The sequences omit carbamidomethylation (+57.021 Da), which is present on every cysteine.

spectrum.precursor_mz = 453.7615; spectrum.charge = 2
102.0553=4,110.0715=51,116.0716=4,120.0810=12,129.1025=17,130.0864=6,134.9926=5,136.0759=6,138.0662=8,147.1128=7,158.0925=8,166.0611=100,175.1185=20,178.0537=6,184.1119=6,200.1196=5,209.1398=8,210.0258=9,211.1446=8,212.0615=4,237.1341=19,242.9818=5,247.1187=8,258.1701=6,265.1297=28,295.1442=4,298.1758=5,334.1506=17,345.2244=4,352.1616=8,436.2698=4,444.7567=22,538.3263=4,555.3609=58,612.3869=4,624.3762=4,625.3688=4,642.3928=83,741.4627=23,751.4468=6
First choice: [Formyl]-HVSPLIGR
Assignment confidence: 0.90
Chemical formula: C40H67N13O11
Calculated monoisotopic mass: 905.5083 Da
Precursor error: +0.2 ppm
Share of listed intensity explained: 78%
Backbone bonds with an ion: 5 of 7
From protein: Sideroflexin-1 (Sfxn1, Q63965)
Neutral mass: 905.508 Da
Order not fixed by the main ion series: P4-L5, I6-G7
Interpreted peaks: imm H = 110.0715; a1 = 138.0662; y1-NH3 = 158.0925; b1 = 166.0611; y1 = 175.1185; int PL = 211.1446; a2 = 237.1341; b2-H2O = 247.1187; b2 = 265.1297; int SPL = 298.1758; b3-H2O = 334.1506; y3 = 345.2244; b3 = 352.1616; parent-H2O++ = 444.7567; y5 = 555.3609; y6-H2O = 624.3762; y6-NH3 = 625.3688; y6 = 642.3928; y7 = 741.4627

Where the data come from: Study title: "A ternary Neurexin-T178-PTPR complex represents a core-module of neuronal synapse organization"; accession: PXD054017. The study's record names Mus musculus and Rattus norvegicus. Sample details: genotype: T178B knockdown (shRNA); treatment: affinity purification with anti-PTPRS; method: Q Exactive HF-X, HCD top25. Digestion protease: trypsin.